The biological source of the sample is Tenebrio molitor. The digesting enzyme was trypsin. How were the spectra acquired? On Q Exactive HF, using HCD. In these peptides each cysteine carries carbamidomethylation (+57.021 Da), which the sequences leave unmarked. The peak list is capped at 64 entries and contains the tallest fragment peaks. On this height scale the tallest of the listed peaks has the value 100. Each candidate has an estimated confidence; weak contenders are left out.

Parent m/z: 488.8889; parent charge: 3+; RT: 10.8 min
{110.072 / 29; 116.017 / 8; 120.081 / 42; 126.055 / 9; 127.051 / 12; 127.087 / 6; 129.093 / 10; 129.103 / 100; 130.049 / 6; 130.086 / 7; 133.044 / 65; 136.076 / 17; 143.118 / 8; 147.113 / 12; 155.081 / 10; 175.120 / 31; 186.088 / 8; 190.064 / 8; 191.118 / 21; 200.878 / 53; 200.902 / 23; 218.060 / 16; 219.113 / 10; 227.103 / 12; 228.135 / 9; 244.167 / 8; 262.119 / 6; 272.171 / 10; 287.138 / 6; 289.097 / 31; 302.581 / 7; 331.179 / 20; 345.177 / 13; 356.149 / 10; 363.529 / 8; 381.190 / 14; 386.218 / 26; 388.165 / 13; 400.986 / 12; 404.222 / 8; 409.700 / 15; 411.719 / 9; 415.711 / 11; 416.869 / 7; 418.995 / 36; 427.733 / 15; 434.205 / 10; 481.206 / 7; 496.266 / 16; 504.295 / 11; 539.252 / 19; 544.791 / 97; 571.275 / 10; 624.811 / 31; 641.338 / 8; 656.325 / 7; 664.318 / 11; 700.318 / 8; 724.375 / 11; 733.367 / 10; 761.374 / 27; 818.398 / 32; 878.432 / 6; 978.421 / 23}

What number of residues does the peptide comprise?
13 residues.

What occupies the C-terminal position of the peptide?
Arginine, i.e. R.

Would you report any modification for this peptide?
No modification to report.

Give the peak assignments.
133.04 a1, 818.40 y7, 175.12 y1, 289.10 b3, 761.37 y6, 978.42 y8, 539.25 y9^2, 218.06 b2, 409.70 y7^2, 381.19 y6^2, 388.17 b4, 664.32 y5, 504.30 y4, 228.14 GAV internal, 190.06 a2, 481.21 y8-NH3^2

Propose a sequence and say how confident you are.
CGAVVCGPCSNKR
Est. probability: 99%

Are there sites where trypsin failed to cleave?
Yes: after K12 (1 in all).